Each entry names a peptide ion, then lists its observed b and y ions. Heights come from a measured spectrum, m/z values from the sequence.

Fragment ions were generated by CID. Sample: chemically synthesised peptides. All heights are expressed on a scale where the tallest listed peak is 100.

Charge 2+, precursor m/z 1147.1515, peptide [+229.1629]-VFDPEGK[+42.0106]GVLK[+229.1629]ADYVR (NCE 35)
1) 851.988 (100) y13(2+)
2) 1702.969 (43) y13
3) 591.334 (40) b3
4) 1476.874 (10) y11
5) 437.251 (8) y3
6) 1249.747 (7) y9
7) 1857.052 (7) b13
8) 738.940 (5) y11(2+)
9) 817.429 (5) b5
10) 1093.657 (4) y7
11) 476.307 (3) b2
12) 980.573 (3) y6
13) 1044.556 (3) b7
14) 623.315 (2) y5
15) 929.030 (2) b13(2+)
16) 983.036 (2) y15(2+)
17) 1060.096 (2) b15(2+)
18) 1200.646 (2) b9
19) 1313.730 (2) b10
20) 1965.064 (2) y15
21) 329.239 (1) b1
22) 552.278 (1) y4
23) 909.502 (1) y14(2+)
24) 1101.578 (1) b8
25) 1192.725 (1) y8
26) 1419.852 (1) y10
27) 1670.988 (1) b11
28) 1817.996 (1) y14

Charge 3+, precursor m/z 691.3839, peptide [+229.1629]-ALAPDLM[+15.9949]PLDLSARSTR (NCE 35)
1) 395.730 (100) y7(2+)
2) 697.408 (43) b5
3) 485.328 (29) b3
4) 957.528 (29) b7
5) 1282.691 (14) b10

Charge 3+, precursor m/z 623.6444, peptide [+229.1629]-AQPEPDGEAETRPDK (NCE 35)
1) 607.786 (100) y11(2+)
2) 655.361 (99) b4
3) 429.266 (58) b2
4) 501.746 (58) y9(2+)
5) 755.870 (29) b12(2+)
6) 867.441 (23) b6
7) 559.260 (21) y10(2+)
8) 816.421 (21) y7
9) 616.341 (17) y5
10) 515.294 (16) y4
11) 1214.565 (16) y11
12) 359.193 (13) y3
13) 745.384 (13) y6
14) 408.714 (10) y7(2+)
15) 861.910 (9) b14(2+)
16) 473.235 (8) y8(2+)
17) 720.834 (8) y13(2+)
18) 1002.485 (8) y9
19) 301.207 (6) b1
20) 308.674 (5) y5(2+)
21) 924.462 (5) b7
22) 1053.505 (5) b8
23) 526.319 (4) b3
24) 945.464 (4) y8
25) 258.150 (3) y4(2+)
26) 262.140 (3) y2
27) 373.196 (3) y6(2+)
28) 804.397 (3) b13(2+)
29) 1124.542 (3) b9
30) 784.863 (1) y14(2+)
31) 1117.512 (1) y10
32) 1253.585 (1) b10

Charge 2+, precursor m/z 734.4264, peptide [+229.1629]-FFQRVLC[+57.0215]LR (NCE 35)
1) 1293.734 (100) b8
2) 647.371 (80) b8(2+)
3) 590.829 (50) b7(2+)
4) 660.386 (50) y5
5) 377.239 (30) b1
6) 524.307 (30) b2
7) 561.318 (30) y4
8) 652.366 (30) b3
9) 808.467 (30) b4
10) 1020.619 (30) b6
11) 448.234 (20) y3
12) 546.311 (20) y8(2+)
13) 288.203 (10) y2
14) 1091.614 (10) y8

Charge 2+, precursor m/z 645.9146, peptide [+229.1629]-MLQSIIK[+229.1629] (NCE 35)
1) 689.385 (100) b4
2) 602.353 (89) b3
3) 376.276 (63) y1
4) 489.360 (61) y2
5) 930.619 (57) y6
6) 361.211 (55) b1
7) 474.295 (52) b2
8) 802.469 (49) b5
9) 817.534 (48) y5
10) 915.553 (40) b6

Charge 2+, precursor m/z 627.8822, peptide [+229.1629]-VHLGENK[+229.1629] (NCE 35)
1) 676.383 (100) y4
2) 926.526 (93) y6
3) 789.467 (53) y5
4) 466.298 (49) b2
5) 619.361 (47) y3
6) 329.239 (45) b1
7) 579.382 (44) b3
8) 490.319 (37) y2
9) 463.766 (25) y6(2+)
10) 765.446 (25) b5
11) 376.276 (23) y1
12) 879.489 (12) b6
13) 636.403 (6) b4
14) 395.237 (2) y5(2+)
15) 383.226 (1) b5(2+)
16) 440.248 (1) b6(2+)

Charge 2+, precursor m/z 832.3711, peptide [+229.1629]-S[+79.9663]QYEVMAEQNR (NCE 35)
1) 847.409 (100) y7
2) 748.341 (90) y6
3) 916.401 (72) b5
4) 617.300 (71) y5
5) 1267.574 (60) y10
6) 417.220 (58) y3
7) 817.333 (51) b4
8) 976.452 (47) y8
9) 1047.442 (47) b6
10) 1139.515 (45) y9
11) 546.263 (42) y4
12) 397.169 (36) b1
13) 688.290 (33) b3
14) 1247.522 (30) b8
15) 1118.479 (27) b7
16) 1489.623 (12) b10
17) 1375.580 (11) b9
18) 289.162 (6) y2
19) 525.227 (5) b2
20) 488.729 (1) y8(2+)

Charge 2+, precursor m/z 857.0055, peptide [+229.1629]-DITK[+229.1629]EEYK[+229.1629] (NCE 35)
1) 684.911 (100) y7(2+)
2) 1174.672 (18) b6
3) 539.339 (17) y2
4) 668.382 (13) y3
5) 1045.629 (13) b5
6) 797.424 (10) y4
7) 376.276 (9) y1
8) 345.197 (8) b1
9) 628.369 (8) y6(2+)
10) 1255.730 (8) y6
11) 1337.735 (8) b7
12) 1368.814 (7) y7
13) 577.845 (6) y5(2+)
14) 587.840 (6) b6(2+)
15) 669.371 (6) b7(2+)
16) 1154.682 (6) y5
17) 916.587 (5) b4
18) 458.281 (4) b2
19) 523.318 (2) b5(2+)
20) 559.329 (2) b3